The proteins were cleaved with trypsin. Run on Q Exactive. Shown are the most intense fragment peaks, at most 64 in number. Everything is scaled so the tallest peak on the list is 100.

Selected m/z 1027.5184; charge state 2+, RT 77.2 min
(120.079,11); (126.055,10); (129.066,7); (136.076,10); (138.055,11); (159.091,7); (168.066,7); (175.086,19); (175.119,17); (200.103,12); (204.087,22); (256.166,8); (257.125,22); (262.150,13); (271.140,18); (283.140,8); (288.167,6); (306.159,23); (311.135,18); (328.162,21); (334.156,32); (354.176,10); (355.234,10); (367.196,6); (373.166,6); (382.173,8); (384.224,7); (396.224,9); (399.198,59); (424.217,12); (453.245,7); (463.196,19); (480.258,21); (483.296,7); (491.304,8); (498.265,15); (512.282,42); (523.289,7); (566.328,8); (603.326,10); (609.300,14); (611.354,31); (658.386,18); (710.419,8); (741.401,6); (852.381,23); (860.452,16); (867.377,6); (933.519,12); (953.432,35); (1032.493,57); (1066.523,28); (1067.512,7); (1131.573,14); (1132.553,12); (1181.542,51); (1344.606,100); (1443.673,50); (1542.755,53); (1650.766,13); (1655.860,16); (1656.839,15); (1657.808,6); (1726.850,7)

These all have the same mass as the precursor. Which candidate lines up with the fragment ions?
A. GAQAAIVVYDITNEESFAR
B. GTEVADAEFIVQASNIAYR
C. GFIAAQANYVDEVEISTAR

Selected: A, GAQAAIVVYDITNEESFAR. The matched b and y ions number 18 for A, 3 for B and 1 for C.

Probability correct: 0.90
Peak annotations:
m/z 1344.606: y11
m/z 399.198: b5
m/z 1542.755: y13
m/z 1181.542: y10
m/z 1443.673: y12
m/z 512.282: b6
m/z 953.432: y8
m/z 611.354: b7
m/z 1066.523: y9
m/z 852.381: y7
m/z 257.125: b3
m/z 480.258: y4
m/z 328.162: b4
m/z 271.140: internal AQA
m/z 311.135: b4-NH3
m/z 175.119: y1
m/z 609.300: y5
m/z 200.103: internal AQ
m/z 120.079: imm F
m/z 355.234: internal AAIV
m/z 136.076: imm Y
m/z 256.166: internal AAI
m/z 710.419: b8
m/z 382.173: b5-NH3
m/z 384.224: internal QAAI
m/z 1726.850: y15
m/z 129.066: b2